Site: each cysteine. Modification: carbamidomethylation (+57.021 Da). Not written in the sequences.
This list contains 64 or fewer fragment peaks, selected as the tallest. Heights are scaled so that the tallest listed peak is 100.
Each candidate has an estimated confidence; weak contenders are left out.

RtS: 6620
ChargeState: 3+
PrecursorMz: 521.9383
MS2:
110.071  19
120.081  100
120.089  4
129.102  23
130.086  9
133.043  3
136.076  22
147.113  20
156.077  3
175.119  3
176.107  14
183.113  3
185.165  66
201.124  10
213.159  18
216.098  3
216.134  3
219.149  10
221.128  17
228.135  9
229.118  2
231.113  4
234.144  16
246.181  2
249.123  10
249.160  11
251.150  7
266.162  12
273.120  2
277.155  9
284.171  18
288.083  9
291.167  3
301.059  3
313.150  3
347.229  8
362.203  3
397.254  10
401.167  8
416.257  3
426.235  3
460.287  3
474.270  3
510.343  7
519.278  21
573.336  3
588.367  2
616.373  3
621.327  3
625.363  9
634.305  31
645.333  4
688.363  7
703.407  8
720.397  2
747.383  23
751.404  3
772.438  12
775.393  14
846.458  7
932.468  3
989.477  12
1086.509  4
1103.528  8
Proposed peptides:
* IVFTNGCFDILHK, uncertain
* IVFTNGCFDLLHK, uncertain
Observed mass: 1562.793 Da
Peak identities (top candidate):
- y1, 147.113
- y2, 284.171
- y3, 397.254
- y4, 510.343
- y5, 625.363
- y6, 772.438
- y7, 932.468
- y8, 989.477
- y9, 1103.528
- b2, 213.159
- y1-H2O, 129.102
- y1-NH3, 130.086
- y2-H2O, 266.162
- y9-NH3, 1086.509
- a2, 185.165
- int DI-CO, 201.124
- int TN, 216.098
- int FT-CO, 221.128
- int DI, 229.118
- int FT-H2O, 231.113
- int FT, 249.123
- int LH, 251.150
- int TNG, 273.120
- immonium H, 110.071
- immonium F, 120.081
- immonium C(cam), 133.043
Probably co-isolated: YLLSSGVVLDGDISK [z=3] - y2 234.144, b2 277.155, y3 347.229, y5 519.278, b6 621.327, y6 634.305, y7 747.383, y8 846.458

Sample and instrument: The sample was digested using trypsin.